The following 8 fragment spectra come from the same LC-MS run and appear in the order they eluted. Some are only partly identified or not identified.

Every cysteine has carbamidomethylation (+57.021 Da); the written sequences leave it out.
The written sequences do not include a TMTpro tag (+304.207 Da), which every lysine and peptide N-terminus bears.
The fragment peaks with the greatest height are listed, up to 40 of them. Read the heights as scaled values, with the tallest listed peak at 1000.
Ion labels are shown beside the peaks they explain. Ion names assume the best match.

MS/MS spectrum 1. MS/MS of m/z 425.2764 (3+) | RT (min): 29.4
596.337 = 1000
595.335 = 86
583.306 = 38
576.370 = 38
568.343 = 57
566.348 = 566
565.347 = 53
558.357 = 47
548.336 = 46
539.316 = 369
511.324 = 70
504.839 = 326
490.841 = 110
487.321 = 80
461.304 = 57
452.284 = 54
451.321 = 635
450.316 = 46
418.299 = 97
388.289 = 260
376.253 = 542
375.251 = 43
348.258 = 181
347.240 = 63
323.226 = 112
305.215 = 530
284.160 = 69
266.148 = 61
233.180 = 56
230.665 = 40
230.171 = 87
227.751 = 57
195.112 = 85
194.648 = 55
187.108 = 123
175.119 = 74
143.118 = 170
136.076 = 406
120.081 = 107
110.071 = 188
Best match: unassigned

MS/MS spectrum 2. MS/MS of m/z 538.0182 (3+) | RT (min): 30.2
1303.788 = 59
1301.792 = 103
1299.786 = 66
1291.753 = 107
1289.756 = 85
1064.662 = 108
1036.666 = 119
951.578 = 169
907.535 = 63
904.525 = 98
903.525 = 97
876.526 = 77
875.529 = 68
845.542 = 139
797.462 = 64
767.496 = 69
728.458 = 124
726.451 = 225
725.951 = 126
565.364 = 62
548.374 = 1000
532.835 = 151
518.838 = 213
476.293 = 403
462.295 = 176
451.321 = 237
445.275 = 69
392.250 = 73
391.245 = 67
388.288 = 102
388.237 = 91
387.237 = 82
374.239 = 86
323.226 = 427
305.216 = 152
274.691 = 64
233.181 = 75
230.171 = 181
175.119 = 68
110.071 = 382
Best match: unidentified

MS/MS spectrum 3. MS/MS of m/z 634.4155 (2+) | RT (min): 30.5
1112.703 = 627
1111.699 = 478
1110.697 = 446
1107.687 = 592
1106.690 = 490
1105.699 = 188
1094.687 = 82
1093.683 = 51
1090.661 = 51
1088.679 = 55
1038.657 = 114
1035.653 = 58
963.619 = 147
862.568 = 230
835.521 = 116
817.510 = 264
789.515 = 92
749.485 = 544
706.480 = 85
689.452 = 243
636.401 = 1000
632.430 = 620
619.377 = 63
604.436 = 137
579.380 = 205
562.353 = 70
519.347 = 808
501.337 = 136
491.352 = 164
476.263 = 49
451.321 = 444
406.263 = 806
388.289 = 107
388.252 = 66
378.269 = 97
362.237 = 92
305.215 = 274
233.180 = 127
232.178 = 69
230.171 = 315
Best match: no peptide assigned

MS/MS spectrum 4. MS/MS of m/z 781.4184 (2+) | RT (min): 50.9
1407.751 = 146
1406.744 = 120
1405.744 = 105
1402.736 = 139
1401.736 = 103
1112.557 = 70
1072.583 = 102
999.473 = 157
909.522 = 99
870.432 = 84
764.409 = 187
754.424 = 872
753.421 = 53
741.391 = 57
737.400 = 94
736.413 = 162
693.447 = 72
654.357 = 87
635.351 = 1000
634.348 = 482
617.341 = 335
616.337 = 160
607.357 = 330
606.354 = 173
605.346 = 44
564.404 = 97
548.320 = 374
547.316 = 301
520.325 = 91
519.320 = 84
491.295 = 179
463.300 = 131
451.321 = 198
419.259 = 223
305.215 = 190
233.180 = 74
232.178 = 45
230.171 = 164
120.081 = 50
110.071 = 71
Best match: unknown

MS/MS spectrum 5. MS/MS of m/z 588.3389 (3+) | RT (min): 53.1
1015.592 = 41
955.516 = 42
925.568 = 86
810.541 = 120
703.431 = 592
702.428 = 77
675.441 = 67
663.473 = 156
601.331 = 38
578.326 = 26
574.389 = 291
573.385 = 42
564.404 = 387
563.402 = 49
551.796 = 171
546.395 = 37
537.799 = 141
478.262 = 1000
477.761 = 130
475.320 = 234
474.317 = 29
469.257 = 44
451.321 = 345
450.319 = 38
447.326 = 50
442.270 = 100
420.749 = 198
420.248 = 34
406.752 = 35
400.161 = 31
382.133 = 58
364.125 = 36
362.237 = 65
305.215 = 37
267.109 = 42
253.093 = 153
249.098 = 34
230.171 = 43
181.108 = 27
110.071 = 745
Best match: no confident match
A peptide near this m/z would explain some peaks: GIVEHDFVIK [z=3] - 451.321 = y1 | 475.320 = b2 | 564.404 = y2 | 574.389 = b3 | 663.473 = y3 | 703.431 = b4 | 810.541 = y4 | 925.568 = y5 | 955.516 = b6

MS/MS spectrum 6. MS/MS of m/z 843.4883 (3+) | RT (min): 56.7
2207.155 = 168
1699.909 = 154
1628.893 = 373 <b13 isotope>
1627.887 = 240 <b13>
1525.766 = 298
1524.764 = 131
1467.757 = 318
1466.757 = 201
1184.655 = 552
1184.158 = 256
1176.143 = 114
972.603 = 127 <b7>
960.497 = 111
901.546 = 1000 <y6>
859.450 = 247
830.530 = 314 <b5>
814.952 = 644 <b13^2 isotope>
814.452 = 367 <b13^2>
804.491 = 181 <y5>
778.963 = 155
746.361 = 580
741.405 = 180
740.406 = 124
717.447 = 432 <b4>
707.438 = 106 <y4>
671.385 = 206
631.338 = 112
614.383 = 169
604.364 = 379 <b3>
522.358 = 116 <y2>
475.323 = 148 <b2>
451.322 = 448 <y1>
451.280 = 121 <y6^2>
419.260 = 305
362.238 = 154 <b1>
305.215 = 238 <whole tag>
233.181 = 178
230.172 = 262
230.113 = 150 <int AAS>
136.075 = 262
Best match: GLELLAASEAPRDPPGQAK (good)
Molecular formula: C99[13C]14H188N26[15N]4O34

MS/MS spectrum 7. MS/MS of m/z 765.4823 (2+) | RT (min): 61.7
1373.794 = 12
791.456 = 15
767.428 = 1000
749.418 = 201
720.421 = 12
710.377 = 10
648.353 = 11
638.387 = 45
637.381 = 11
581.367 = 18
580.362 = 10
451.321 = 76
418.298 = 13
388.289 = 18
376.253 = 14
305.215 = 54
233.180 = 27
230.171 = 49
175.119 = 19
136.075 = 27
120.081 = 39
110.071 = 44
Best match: unknown

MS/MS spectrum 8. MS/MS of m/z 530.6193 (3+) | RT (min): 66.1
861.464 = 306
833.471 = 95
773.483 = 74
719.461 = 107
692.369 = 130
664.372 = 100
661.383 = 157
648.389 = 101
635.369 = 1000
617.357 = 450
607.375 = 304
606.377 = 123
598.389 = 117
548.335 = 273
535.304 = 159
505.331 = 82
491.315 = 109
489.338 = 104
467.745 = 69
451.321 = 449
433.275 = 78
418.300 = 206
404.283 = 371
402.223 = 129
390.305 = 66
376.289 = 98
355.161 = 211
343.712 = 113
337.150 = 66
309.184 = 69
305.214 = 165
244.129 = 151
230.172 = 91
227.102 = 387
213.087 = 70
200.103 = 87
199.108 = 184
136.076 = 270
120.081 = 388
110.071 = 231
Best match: no peptide assigned

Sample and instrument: The biological material was derived from Homo sapiens. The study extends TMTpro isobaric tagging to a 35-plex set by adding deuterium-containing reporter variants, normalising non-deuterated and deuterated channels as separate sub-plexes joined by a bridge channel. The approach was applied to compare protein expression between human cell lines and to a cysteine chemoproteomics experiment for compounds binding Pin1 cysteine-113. Enzyme used for proteolysis: trypsin. The experiment used HCD for fragmentation.